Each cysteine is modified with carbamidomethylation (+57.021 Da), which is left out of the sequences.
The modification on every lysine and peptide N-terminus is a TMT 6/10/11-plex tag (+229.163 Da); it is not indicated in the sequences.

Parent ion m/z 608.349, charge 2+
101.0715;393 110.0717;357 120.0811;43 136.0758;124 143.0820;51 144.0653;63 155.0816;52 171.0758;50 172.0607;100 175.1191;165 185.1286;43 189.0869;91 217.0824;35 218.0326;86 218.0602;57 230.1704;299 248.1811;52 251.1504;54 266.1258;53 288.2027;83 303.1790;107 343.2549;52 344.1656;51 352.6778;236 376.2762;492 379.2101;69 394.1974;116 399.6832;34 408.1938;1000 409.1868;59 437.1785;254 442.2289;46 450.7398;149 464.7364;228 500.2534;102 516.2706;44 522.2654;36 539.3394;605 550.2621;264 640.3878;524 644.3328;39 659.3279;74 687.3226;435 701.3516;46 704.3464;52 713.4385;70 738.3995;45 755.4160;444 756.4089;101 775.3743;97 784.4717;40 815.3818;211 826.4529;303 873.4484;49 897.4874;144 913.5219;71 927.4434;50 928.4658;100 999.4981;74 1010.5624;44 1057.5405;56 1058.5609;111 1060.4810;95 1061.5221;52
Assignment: LLQEAEQR, probability 90%
Modified residues: only the fixed ones; Bonds covered: 5 of 7; From protein: Conserved oligomeric Golgi complex subunit 4 (Cog4, A6IZ72); Location: 187-194; Observed mass: 1214.683 Da; Order taken from the database: L2-E4
Assignments: immonium Q (101.0715) | y1 (175.1191) | tag ion (230.1704) | y2 (303.1790) | b1 (343.2549) | b4 (713.4385) | b5 (784.4717) | y7 (873.4484) | b6 (913.5219)

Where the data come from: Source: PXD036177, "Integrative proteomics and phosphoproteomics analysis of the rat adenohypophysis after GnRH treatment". Sample: Rattus norvegicus. Conditions of this sample: material: adenohypophysis; multiplexed conditions: negative control and GnRH (gonadorelin) treated. For digestion, trypsin was used. Precursors were fragmented using HCD; instrument: Q Exactive HF.